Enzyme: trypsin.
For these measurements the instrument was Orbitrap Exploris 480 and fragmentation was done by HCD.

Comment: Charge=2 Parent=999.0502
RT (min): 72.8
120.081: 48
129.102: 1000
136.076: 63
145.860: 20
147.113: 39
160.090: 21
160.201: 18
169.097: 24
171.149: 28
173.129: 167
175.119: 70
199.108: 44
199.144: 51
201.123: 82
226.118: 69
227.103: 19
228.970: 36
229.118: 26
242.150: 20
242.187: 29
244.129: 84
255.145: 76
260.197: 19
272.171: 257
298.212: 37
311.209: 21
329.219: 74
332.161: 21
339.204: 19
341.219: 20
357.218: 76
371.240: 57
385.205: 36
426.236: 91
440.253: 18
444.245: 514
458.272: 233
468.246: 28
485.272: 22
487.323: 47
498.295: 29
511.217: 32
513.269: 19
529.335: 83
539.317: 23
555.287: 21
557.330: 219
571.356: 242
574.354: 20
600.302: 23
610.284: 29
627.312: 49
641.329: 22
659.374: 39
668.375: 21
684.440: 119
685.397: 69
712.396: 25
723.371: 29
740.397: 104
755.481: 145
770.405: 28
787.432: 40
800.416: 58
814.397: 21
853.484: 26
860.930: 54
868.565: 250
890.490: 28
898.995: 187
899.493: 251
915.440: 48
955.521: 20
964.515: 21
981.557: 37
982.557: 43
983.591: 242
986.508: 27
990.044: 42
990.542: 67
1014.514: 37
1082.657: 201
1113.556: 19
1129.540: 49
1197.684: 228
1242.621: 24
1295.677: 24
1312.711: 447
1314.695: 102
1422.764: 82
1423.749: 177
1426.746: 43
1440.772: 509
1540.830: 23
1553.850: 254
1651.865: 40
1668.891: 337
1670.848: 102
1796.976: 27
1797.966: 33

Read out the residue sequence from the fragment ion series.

The precursor appears at m/z 999.0502 with charge 2+; its neutral mass is 1996.086 Da.

The y series goes from the C-terminus, and its starting value is water plus a proton (19.018):
y1 175.119: +156.101 = R
y2 272.171: +97.052 = P
y3 371.240: +99.069 = V
y4 458.272: +87.032 = S
y5 571.356: +113.084 = L/I
y6 684.440: +113.084 = L/I
y7 755.481: +71.041 = A
y8 868.565: +113.084 = L/I
y9 983.591: +115.026 = D
y10 1082.657: +99.066 = V
y11 1197.684: +115.027 = D
y12 1312.711: +115.027 = D
y13 1440.772: +128.061 = Q
y14 1553.850: +113.078 = L/I
y15 1668.891: +115.041 = D
y16 1796.976: +128.085 = K
From: last y ion; to: whole peptide (MH+); difference: 200.12 = a gap (could be L/I + S, or T + V, in either order)

b series | from N-terminus | start H+ (1.007):
b2 201.123: +200.116 = a gap (could be L/I + S, or T + V, in either order)
b3 329.219: +128.096 = K
b4 444.245: +115.026 = D
b5 557.330: +113.085 = L/I
b7 800.416: +243.086 = a gap (could be D + Q, or E + N, or G + W, in either order)
b8 915.440: +115.024 = D
b9 1014.514: +99.074 = V
b10 1129.540: +115.026 = D
b11 1242.621: +113.081 = L/I
b13 1426.746: +184.125 = a gap (could be A + L/I, in either order)

The steps fix {200.116}KDLQDDVDLALLSVPR, where a mass stands for residues that they leave open. Read L as L or I.

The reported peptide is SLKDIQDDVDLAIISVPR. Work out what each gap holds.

200.116: SL, 200.116 by calculation
Its calculated mass is 1996.084 Da, and the precursor gives 1996.086.

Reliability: confident, 99%
Fragment annotation: 173.129 a2, 175.119 y1, 201.123 b2, 229.118 internal DI, 242.150 internal IQ, 242.187 internal LK, 244.129 internal KD, 255.145 y2-NH3, 272.171 y2, 298.212 internal LAI, 311.209 b3-H2O, 329.219 b3, 371.240 y3, 426.236 b4-H2O, 444.245 b4, 458.272 y4, 485.272 internal KDIQ, 529.335 a5, 539.317 b5-H2O, 557.330 b5, 571.356 y5, 684.440 y6, 755.481 y7, 800.416 b7, 868.565 y8, 898.995 y16++, 899.493 y16++ isotope, 915.440 b8, 983.591 y9, 990.044 parent-H2O++, 990.542 parent-NH3++, 1014.514 b9, 1082.657 y10, 1129.540 b10, 1197.684 y11, 1242.621 b11, 1295.677 y12-NH3, 1312.711 y12, 1422.764 y13-H2O, 1423.749 y13-NH3, 1426.746 b13, 1440.772 y13, 1553.850 y14, 1651.865 y15-NH3, 1668.891 y15, 1796.976 y16, 1797.966 y16 isotope